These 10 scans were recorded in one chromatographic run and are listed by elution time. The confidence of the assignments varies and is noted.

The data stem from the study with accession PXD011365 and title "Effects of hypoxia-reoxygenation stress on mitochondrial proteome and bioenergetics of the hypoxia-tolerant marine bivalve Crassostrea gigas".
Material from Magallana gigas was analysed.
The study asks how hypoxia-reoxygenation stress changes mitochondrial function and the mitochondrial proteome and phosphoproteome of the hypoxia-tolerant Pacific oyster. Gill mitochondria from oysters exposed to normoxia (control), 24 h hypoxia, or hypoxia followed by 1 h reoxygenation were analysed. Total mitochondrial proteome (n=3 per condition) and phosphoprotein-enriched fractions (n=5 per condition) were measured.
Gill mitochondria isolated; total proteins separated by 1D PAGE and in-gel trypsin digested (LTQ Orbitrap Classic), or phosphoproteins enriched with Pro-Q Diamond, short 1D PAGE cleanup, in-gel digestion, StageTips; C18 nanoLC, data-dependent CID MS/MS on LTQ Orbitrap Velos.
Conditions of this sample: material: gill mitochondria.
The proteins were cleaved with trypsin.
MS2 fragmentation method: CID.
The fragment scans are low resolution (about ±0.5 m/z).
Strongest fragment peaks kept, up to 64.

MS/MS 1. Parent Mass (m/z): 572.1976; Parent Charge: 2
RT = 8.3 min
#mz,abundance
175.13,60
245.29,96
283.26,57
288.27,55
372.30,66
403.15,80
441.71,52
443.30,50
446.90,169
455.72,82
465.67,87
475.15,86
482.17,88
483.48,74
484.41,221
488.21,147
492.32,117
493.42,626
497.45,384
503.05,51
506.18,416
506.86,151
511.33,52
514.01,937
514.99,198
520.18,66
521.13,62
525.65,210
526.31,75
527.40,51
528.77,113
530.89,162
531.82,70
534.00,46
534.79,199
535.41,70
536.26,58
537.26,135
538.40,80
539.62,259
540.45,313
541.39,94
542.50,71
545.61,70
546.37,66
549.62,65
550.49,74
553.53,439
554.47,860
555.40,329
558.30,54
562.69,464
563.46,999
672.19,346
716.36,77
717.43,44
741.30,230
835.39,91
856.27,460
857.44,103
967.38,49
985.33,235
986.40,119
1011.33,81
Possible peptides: no confident match

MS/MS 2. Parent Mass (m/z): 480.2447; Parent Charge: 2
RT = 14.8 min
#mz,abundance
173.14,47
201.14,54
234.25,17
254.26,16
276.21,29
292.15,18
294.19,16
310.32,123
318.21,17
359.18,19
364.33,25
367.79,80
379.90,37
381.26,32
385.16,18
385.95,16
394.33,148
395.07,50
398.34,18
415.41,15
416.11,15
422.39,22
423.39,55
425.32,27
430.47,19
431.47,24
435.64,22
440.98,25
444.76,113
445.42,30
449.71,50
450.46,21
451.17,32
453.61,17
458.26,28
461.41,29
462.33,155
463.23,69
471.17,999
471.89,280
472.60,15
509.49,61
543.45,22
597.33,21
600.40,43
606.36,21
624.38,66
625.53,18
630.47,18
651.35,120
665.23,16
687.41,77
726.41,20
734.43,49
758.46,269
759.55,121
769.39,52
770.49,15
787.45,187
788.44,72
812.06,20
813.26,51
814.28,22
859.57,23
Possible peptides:
  ATYDKFSK 0.98
Annotated peaks: 173.14 = b2, 381.26 = y3, 394.33 = y6^2, 444.76 = y7^2, 451.17 = b4, 471.17 = precursor-H2O^2, 509.49 = y4, 606.36 = y5-H2O, 624.38 = y5, 625.53 = y5+i, 726.41 = b6, 769.39 = y6-H2O, 787.45 = y6, 788.44 = y6+i

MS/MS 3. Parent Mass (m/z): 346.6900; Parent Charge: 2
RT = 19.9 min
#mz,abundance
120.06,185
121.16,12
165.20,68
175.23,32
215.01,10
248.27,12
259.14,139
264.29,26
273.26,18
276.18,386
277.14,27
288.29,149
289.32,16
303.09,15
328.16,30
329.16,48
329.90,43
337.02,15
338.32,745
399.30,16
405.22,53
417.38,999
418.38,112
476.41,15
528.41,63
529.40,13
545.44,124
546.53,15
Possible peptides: unknown

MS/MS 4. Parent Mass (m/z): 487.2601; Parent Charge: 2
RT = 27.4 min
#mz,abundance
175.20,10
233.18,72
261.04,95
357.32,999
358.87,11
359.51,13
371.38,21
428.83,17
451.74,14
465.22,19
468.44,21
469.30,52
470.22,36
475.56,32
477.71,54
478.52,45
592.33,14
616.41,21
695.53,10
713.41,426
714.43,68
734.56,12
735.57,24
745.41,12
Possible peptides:
  FLPEQSPR 0.75
Annotated peaks: 175.20 = y1, 233.18 = a2, 261.04 = b2, 357.32 = y6^2, 616.41 = y5, 713.41 = y6, 714.43 = y6+i

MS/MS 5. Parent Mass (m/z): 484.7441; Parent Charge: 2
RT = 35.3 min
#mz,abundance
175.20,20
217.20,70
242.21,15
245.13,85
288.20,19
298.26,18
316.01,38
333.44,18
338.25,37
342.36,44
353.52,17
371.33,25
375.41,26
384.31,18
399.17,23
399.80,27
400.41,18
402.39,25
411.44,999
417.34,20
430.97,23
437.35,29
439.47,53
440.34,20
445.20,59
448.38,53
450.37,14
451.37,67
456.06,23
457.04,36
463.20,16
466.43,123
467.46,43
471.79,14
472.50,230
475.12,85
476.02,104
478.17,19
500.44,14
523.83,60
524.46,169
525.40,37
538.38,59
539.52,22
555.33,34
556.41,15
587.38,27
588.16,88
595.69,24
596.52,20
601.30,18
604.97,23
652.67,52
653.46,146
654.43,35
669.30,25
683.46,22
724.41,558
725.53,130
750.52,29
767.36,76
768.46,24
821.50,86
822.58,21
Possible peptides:
  FPAESVYR 0.95
Annotated peaks: 217.20 = a2, 245.13 = b2, 338.25 = y2, 411.44 = y7^2, 437.35 = y3, 445.20 = b4, 476.02 = precursor-H2O^2, 524.46 = y4, 525.40 = y4+i, 653.46 = y5, 654.43 = y5+i, 724.41 = y6, 725.53 = y6+i, 821.50 = y7, 822.58 = y7+i

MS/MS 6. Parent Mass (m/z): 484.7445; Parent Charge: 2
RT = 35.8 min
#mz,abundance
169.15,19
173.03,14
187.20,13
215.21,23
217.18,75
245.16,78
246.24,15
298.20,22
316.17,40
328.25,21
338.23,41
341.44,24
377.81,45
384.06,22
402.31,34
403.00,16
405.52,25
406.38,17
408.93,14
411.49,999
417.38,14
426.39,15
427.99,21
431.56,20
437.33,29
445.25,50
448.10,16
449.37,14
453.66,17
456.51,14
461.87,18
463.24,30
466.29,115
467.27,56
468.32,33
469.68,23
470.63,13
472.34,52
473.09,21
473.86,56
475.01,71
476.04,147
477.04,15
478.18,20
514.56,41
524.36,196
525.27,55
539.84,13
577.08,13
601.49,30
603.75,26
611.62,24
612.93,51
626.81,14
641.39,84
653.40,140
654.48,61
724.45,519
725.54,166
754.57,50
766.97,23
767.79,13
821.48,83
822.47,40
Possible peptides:
  FPAESVYR 0.95
Annotated peaks: 217.18 = a2, 245.16 = b2, 298.20 = b3-H2O, 316.17 = b3, 338.23 = y2, 411.49 = y7^2, 437.33 = y3, 445.25 = b4, 476.04 = precursor-H2O^2, 524.36 = y4, 525.27 = y4+i, 653.40 = y5, 654.48 = y5+i, 724.45 = y6, 725.54 = y6+i, 821.48 = y7, 822.47 = y7+i

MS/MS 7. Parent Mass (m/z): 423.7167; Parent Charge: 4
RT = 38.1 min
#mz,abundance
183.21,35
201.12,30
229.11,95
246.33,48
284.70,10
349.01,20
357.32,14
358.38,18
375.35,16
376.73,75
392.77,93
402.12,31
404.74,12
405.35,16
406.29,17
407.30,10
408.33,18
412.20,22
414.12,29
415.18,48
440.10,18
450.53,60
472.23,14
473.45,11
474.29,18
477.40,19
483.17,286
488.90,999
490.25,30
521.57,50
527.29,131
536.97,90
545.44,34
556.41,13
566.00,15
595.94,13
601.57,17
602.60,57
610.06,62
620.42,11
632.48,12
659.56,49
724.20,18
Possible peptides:
  LDPAKRDEFMNEVK 0.90
Annotated peaks: 201.12 = a2, 229.11 = b2, 246.33 = y2, 483.17 = b12^3 or y12-NH3^3, 488.90 = y12^3, 527.29 = y13^3, 536.97 = b9^2, 602.60 = b10^2, 659.56 = b11^2

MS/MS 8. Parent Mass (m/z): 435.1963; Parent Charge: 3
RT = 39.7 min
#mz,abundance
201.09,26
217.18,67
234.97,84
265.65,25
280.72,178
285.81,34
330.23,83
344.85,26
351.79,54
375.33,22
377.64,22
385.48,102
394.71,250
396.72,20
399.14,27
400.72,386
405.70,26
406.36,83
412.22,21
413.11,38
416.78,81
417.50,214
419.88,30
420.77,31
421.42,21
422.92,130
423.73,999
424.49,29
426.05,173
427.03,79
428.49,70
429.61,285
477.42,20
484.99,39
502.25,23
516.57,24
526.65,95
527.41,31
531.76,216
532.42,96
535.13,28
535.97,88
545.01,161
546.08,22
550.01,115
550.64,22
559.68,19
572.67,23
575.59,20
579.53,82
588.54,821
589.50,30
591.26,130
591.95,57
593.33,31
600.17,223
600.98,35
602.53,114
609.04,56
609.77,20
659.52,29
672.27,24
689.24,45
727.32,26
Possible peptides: unidentified

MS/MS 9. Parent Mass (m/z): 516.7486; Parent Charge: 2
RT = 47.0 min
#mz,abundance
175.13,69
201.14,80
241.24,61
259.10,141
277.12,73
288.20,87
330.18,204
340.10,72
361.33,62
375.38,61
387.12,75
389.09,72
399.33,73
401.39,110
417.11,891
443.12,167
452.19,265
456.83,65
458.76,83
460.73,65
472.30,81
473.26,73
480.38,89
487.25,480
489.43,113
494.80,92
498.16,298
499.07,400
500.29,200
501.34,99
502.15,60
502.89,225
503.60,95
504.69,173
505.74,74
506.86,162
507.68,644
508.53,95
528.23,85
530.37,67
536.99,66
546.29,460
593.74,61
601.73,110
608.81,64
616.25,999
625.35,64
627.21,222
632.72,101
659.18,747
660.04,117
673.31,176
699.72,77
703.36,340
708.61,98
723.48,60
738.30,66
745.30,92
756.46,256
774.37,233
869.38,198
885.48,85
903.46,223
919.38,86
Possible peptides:
  EEVEEELR 0.80
Annotated peaks: 175.13 = y1, 259.10 = b2, 288.20 = y2, 330.18 = a3, 340.10 = b3-H2O, 399.33 = y3-H2O, 417.11 = y3, 452.19 = y7^2, 487.25 = b4, 507.68 = precursor-H2O^2, 546.29 = y4, 616.25 = b5, 745.30 = b6, 774.37 = y6, 903.46 = y7

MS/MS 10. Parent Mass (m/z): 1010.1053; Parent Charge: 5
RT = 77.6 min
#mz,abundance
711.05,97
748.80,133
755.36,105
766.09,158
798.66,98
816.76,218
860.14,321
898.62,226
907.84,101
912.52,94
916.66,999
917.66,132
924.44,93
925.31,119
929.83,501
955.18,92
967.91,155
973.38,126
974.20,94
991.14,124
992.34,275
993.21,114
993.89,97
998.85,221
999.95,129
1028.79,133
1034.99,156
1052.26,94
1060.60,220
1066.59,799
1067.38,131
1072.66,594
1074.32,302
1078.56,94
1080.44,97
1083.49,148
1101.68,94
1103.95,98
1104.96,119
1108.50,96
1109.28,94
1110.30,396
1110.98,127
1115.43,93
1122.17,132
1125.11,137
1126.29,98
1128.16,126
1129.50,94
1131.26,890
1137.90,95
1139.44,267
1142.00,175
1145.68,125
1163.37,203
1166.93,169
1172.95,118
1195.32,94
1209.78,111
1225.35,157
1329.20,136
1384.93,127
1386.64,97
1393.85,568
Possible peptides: no reliable match